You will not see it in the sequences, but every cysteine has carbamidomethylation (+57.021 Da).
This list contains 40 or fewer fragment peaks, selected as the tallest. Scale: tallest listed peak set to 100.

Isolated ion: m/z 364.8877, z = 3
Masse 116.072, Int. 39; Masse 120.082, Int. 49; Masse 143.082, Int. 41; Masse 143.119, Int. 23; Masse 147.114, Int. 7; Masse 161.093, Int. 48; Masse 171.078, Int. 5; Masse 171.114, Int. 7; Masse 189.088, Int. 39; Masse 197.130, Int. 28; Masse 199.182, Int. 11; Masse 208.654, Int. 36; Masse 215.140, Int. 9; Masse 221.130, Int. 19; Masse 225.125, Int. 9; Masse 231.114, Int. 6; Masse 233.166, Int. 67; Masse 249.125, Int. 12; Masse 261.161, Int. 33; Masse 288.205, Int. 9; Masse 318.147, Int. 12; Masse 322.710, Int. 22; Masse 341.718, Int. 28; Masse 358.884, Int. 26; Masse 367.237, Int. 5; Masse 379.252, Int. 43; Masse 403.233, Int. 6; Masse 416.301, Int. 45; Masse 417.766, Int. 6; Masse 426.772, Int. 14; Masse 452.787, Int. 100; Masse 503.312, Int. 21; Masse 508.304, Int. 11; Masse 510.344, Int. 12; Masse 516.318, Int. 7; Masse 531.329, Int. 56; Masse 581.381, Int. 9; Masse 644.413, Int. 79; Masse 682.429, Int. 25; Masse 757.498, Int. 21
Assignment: STFLIDLRK, probability 99%
Elemental formula: C50H85N13O14
Error: +6.7 ppm
Neutral mass: 1091.641 Da
Order not shown by the fragments: L7-R8
Ions assigned: 147.114 y1; 416.301 y3; 208.654 y3 2+; 531.329 y4; 644.413 y5; 322.710 y5 2+; 757.498 y6; 379.252 y6 2+; 452.787 y7 2+; 503.312 y8 2+; 189.088 b2; 171.078 b2-H2O; 318.147 b3-H2O; 161.093 a2; 358.884 prec-H2O 3+; 221.130 TF-CO internal; 231.114 TF-H2O internal; 233.166 FL-CO internal; 249.125 TF internal; 261.161 FL internal; 120.082 imm. F

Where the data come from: Species: Homo sapiens. Note that fragmentation was by HCD.